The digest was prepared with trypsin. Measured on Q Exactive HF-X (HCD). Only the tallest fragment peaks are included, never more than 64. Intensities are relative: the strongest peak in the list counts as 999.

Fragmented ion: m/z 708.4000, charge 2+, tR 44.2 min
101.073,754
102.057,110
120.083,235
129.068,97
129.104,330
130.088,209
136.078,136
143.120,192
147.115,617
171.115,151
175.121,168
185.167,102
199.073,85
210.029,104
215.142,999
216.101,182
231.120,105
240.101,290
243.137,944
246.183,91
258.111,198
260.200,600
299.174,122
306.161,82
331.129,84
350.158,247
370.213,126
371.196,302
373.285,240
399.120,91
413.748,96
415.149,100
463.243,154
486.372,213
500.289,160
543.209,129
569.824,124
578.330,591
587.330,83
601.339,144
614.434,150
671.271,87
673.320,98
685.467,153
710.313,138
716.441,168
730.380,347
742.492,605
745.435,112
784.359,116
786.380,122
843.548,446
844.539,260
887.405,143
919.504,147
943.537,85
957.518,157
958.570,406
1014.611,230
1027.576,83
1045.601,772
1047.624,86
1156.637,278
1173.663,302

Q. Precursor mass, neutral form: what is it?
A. Result 1414.785 Da; calc: (m/z − 1.00728) × 2.

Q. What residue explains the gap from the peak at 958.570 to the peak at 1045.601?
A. The distance between the peaks is 87.031, which fits the residue mass of serine (S), 87.032.

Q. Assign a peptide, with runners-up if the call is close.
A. IEQSDTGAQLIIK, firm, 99%

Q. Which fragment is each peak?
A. 147.115 is y1, 260.200 is y2, 373.285 is y3, 486.372 is y4, 614.434 is y5, 685.467 is y6, 742.492 is y7, 843.548 is y8, 958.570 is y9, 1045.601 is y10, 1173.663 is y11, 587.330 is y11^2, 243.137 is b2, 371.196 is b3, 129.104 is y1-18, 130.088 is y1-17, 1156.637 is y11-17, 578.330 is y11-18^2, 784.359 is b8-18, 215.142 is a2, 129.068 is GA internal, 216.101 is QS internal, 240.101 is EQ-18 internal, 258.111 is EQ internal, 331.129 is QSD internal, 370.213 is GAQL internal, 101.073 is imm Q, 102.057 is imm E

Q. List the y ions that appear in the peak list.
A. y1, y2, y3, y4, y5, y6, y7, y8, y9, y10 and y11.